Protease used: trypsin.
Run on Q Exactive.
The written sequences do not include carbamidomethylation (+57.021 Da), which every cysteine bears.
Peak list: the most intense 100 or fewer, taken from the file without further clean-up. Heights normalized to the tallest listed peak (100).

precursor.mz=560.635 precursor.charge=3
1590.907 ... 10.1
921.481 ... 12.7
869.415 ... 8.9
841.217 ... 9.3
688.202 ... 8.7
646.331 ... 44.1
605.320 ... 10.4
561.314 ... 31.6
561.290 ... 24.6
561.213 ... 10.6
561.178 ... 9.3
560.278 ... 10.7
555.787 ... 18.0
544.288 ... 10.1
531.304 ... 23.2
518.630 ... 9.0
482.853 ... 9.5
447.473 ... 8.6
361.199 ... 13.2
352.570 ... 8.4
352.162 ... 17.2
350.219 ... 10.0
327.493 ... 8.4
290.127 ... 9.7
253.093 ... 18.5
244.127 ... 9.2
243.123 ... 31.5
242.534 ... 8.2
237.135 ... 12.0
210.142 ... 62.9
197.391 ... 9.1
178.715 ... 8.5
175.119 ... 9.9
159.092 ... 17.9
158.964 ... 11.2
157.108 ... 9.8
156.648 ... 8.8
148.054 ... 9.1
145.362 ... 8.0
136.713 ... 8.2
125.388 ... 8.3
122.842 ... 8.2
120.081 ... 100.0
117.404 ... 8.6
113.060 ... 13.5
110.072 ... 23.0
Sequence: (pyro)-QVFIVHDVIDGIWR
Estimated confidence: 99%
Modified residues: cyclisation to pyroglutamate on the N-terminus; Formula: C80H118N20O20; Backbone bonds with an ion: 7 of 13; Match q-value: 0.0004
Peak identities: {"175.119": "y_1", "361.199": "y_2", "531.304": "y_4", "646.331": "y_5", "555.787": "y_9++", "605.320": "y_10++", "921.481": "b_8", "157.108": "y_1-H2O", "237.135": "int. VH", "253.093": "int. HD", "350.219": "int. IVH", "352.162": "int. VHD", "110.072": "imm H", "120.081": "imm F", "159.092": "imm W"}